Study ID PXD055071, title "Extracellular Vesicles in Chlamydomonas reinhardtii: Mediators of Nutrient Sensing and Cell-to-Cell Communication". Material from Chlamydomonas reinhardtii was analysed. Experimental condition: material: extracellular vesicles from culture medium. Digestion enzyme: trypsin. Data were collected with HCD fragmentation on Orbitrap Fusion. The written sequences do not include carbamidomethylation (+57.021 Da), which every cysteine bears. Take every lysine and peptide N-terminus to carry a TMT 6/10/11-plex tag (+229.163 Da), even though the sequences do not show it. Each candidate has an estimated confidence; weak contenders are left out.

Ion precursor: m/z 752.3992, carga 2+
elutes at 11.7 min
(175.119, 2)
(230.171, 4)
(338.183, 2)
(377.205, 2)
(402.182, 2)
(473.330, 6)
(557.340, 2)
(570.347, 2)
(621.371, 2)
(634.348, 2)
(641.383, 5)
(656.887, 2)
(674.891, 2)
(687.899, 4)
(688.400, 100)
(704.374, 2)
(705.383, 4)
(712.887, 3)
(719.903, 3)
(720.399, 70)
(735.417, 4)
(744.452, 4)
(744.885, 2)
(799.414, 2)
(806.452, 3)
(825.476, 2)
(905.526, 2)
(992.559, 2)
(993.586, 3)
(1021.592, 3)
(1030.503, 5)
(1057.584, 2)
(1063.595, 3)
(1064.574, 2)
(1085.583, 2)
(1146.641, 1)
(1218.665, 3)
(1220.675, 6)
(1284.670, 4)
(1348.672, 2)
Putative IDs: {"M[+15.9949]ASVAPSPVPM[+15.9949]R": "good"}
Elemental formula: C61[13C]4H111N16[15N]O19S2
Backbone bonds with an ion: 5 of 11
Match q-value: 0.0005
Source protein: 1,3-beta-glucan synthase (CHLRE_13g574900v5, A0A2K3CZX6)
Species: Chlamydomonas reinhardtii
Precursor neutral mass: 1502.784 Da
Order not shown by the fragments: A2-V4, P6-V9, P10-M11
Interpreted peaks:
175.119  y1
230.171  tag ion
377.205  b1
402.182  y3-NH3
570.347  b4-CH4SO
634.348  b4
641.383  b5-CH4SO
705.383  b5
720.399  precursor-CH4SO++
735.417  y7-CH4SO
799.414  y7
806.452  y8-CH4SO
905.526  y9-CH4SO
992.559  y10-CH4SO
1021.592  b9-CH4SO
1063.595  y11-CH4SO
1085.583  b9